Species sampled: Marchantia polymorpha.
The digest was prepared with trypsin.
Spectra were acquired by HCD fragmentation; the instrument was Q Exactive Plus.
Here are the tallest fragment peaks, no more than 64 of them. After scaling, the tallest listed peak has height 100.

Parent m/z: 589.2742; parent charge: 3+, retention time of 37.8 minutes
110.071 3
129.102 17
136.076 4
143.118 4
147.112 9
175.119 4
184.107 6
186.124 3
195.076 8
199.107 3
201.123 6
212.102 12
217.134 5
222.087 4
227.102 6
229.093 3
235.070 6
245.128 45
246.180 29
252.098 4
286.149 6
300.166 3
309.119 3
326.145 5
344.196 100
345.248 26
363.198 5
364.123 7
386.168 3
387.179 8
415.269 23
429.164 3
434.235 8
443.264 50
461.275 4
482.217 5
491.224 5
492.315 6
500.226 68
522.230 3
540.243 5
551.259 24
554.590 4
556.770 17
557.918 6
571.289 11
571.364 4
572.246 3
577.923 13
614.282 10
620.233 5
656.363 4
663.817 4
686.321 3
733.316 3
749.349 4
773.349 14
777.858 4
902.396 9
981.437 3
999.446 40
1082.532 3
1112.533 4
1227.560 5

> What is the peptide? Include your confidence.
NPGGNVDLPESDHATSR (confidence 0.99)

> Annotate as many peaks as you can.
  110.071 imm H
  175.119 y1+
  184.107 a2+
  195.076 b2-NH3+
  199.107 int PE-CO
  212.102 b2+
  227.102 int PE
  229.093 int GGN
  252.098 b3-NH3+
  286.149 y5++
  309.119 b4-NH3+
  326.145 b4+
  363.198 y3+
  386.168 int GNVD
  387.179 y7++
  429.164 int PESD
  434.235 y4+
  491.224 y9-H2O++
  500.226 y9++
  522.230 b6-NH3+
  540.243 int PGGNVD
  551.259 y16+++
  556.770 y10++
  571.289 y5+
  614.282 y11++
  663.817 y12++
  686.321 y6+
  749.349 y14++
  773.349 y7+
  777.858 y15++
  902.396 y8+
  981.437 y9-H2O+
  999.446 y9+
  1112.533 y10+
  1227.560 y11+